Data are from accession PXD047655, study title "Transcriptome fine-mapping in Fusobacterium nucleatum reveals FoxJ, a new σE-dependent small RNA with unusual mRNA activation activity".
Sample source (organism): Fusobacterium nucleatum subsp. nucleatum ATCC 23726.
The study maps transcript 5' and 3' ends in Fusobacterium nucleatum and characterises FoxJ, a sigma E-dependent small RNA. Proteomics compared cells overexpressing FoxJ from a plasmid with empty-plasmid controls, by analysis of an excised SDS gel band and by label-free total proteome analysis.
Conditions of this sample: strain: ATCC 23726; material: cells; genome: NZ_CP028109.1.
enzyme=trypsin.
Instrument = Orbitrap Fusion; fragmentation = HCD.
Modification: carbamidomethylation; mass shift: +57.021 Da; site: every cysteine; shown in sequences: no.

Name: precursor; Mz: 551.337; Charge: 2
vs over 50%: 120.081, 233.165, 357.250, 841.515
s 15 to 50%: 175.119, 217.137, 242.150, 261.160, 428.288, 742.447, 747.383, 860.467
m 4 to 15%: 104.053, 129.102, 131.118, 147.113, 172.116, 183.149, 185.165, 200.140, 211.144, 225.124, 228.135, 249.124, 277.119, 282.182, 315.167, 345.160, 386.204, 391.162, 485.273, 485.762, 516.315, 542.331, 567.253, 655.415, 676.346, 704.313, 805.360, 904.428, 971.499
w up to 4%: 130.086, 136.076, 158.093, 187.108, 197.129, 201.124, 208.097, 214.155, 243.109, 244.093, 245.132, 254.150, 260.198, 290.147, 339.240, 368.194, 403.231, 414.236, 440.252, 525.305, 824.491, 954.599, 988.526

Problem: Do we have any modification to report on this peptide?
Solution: No modifications to list.

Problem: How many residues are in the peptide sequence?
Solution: The peptide has 10 residues.

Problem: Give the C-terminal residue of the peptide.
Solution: Lysine, K.

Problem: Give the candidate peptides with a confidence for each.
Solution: FIVSLNAPIK
Match probability: 0.99

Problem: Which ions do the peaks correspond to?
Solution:
immonium F	120.081
y1-H2O	129.102
y1-NH3	130.086
y1	147.113
internal PI-CO	183.149
internal VS	187.108
internal LN-CO	200.140
internal SL	201.124
internal PI	211.144
internal LN	228.135
a2	233.165
y2	260.198
b2	261.160
internal API	282.182
internal SLN	315.167
y3-H2O	339.240
y3	357.250
internal SLNA	386.204
internal VSLN	414.236
y4	428.288
y5-NH3	525.305
y5	542.331
y6	655.415
y7	742.447
y8-NH3	824.491
y8	841.515
y9	954.599

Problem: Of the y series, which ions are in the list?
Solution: y1, y2, y3, y4, y5, y6, y7, y8 and y9.

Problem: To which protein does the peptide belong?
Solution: ABC transporter, substrate-binding protein, family 5 (oppA2, D5RBS0), residues 158 to 167.